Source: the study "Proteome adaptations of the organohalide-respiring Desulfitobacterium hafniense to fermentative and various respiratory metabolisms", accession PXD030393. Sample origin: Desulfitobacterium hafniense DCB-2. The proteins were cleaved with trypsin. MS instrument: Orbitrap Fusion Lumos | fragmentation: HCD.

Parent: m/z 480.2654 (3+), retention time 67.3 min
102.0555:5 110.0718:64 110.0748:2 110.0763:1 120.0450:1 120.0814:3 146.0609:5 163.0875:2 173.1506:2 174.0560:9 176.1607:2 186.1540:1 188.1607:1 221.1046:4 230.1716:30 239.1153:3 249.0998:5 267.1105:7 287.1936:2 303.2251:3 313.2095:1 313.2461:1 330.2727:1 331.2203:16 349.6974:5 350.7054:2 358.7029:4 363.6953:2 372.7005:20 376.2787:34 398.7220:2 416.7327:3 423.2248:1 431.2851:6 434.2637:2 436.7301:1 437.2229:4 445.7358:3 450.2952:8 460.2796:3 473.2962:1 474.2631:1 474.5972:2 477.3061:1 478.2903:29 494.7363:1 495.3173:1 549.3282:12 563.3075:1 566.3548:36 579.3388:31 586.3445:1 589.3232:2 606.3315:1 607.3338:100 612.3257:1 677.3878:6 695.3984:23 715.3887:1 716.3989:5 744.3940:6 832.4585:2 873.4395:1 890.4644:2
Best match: [+229.1629]-TFEHEW[+3.9949]K[+229.1629] (confidence 90%)
Formula: C61[13C]8H101N13[15N]2O18 | Theoretical neutral mass: 1437.7658 Da | Error: +5.9 ppm | Matched intensity: 86% | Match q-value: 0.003 | Source protein: Na(+)/H(+) antiporter NhaA (nhaA, B8FPI3) | Protein positions: 257-263 | Organism: Desulfitobacterium hafniense | Measured neutral mass: 1437.774 Da | Order not fixed by the main ion series: none
Annotated peaks: 607.3338 b3, 110.0718 immonium H, 566.3548 y2, 376.2787 y1, 579.3388 a3, 230.1716 cleaved tag, 478.2903 b2, 695.3984 y3, 372.7005 b4^2, 331.2203 b1, 549.3282 y2-NH3, 450.2952 a2, 267.1105 EH internal, 677.3878 y3-H2O, 744.3940 b4, 102.0555 immonium E, 716.3989 a4, 249.0998 EH-H2O internal, 437.2229 b5^2, 416.7327 y4^2, 303.2251 a1, 239.1153 EH-CO internal, 120.0814 immonium F, 460.2796 b2-H2O, 832.4585 y4, 363.6953 b4-H2O^2, 589.3232 b3-H2O, 873.4395 b5, 474.2631 precursor-H2O^3